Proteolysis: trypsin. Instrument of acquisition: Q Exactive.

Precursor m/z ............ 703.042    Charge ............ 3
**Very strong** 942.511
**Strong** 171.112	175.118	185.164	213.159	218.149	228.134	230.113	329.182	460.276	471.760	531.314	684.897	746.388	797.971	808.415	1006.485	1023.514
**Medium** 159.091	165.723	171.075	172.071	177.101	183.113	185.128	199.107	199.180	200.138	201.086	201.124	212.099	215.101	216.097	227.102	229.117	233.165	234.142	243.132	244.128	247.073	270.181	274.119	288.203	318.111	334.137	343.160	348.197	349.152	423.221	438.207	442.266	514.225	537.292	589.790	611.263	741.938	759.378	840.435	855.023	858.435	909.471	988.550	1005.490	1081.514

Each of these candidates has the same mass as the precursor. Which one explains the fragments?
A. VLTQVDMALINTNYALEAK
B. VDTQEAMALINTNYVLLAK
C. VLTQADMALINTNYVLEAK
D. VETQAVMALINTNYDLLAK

Which one? A, VLTQVDMALINTNYALEAK.

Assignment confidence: very high
Peak identities:
  218.149 y2
  460.276 y4
  531.314 y5
  808.415 y7
  909.471 y8
  1023.514 y9
  213.159 b2
  442.266 b4
  858.435 b8
  200.138 y2-H2O
  201.124 y2-NH3
  329.182 y3-H2O
  1005.490 y9-H2O
  1006.485 y9-NH3
  840.435 b8-H2O
  185.164 a2
  318.111 int(DMA)
  343.160 int(QVD)
  349.152 int(NYA)